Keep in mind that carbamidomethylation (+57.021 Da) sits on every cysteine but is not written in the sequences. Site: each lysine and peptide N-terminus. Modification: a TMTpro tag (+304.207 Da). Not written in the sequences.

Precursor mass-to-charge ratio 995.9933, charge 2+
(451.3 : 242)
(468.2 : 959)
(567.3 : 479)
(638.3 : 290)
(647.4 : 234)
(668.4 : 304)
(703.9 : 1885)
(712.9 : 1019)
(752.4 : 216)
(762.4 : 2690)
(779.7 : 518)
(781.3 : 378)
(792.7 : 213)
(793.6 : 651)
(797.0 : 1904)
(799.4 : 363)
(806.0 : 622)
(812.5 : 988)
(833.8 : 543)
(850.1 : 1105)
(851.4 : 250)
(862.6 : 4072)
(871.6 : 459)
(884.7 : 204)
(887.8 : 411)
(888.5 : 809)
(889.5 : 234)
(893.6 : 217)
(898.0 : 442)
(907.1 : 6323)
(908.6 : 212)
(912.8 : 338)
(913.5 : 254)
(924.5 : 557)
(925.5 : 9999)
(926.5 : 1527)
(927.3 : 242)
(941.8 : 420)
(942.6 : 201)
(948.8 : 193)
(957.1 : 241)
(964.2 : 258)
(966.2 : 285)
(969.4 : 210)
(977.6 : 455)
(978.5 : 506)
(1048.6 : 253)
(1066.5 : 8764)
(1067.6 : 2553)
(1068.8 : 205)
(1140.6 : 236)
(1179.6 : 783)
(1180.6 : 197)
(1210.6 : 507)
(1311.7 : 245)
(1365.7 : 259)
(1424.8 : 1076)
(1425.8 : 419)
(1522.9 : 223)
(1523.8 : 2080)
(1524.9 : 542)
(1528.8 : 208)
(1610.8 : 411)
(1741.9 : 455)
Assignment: SAYDALPSTTIVSMAC, confident
Modifications: only the fixed ones; Monoisotopic mass: 1989.9712 Da; Intensity explained: 52%; Bonds covered: 11 of 15; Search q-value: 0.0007; Source protein: Glycogen debranching enzyme (AGL, P35573); Position in protein: 636-651; Species: Homo sapiens; Precursor neutral mass: 1989.972 Da; Termini: one end was not made by the enzyme
Peak labels: 468.2 = y4; 567.3 = y5; 781.3 = y7; 812.5 = b5; 925.5 = b6; 926.5 = b6+i; 969.4 = y9; 1048.6 = y10-H2O; 1066.5 = y10; 1067.6 = y10+i; 1179.6 = y11; 1180.6 = y11+i; 1210.6 = b9; 1311.7 = b10; 1365.7 = y13; 1424.8 = b11; 1425.8 = b11+i; 1523.8 = b12; 1524.9 = b12+i; 1528.8 = y14; 1610.8 = b13; 1741.9 = b14

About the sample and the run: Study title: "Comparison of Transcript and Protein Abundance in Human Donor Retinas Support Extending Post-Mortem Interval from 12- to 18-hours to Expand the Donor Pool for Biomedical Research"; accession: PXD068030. This one is from Homo sapiens. Conditions of this sample: material: retina (macular punch inferior to fovea); mixed in multiplex: post-mortem interval 12 h and 18 h, 7 donors; fraction: high pH fraction 24% acetonitrile. The protein sample was treated with trypsin for digestion. Setup: Orbitrap Eclipse, CID. Fragment tolerance: 0.5 m/z.